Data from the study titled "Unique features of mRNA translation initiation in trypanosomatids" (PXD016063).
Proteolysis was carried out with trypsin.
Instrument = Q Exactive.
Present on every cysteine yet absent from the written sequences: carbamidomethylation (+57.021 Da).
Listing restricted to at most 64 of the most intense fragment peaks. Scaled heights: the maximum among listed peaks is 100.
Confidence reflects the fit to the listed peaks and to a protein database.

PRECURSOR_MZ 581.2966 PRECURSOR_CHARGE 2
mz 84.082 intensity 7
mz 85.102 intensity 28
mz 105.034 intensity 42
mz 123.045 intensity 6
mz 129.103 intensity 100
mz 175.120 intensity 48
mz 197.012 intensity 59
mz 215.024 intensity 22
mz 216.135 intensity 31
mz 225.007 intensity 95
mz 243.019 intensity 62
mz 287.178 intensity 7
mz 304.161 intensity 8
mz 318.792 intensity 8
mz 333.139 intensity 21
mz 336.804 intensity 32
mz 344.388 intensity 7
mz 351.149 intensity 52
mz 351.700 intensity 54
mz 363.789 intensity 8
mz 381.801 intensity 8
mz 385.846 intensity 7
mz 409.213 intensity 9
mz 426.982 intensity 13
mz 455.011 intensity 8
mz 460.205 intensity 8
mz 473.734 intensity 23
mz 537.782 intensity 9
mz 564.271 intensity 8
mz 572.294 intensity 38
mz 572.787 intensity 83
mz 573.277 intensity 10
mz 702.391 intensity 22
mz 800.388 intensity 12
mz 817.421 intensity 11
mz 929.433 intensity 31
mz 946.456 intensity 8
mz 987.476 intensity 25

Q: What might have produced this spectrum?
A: SKEDEIRER 0.99

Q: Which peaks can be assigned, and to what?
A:
K-NH3 immonium 84.082
y1 175.120
b2 216.135
y4++ 287.178
y2 304.161
y5++ 351.700
y6++ 409.213
b4 460.205
y7++ 473.734
y8++ 537.782
prec-H2O++ 572.294
prec-NH3++ 572.787
y5 702.391
y6-NH3 800.388
y6 817.421
y7-NH3 929.433
y7 946.456
b8 987.476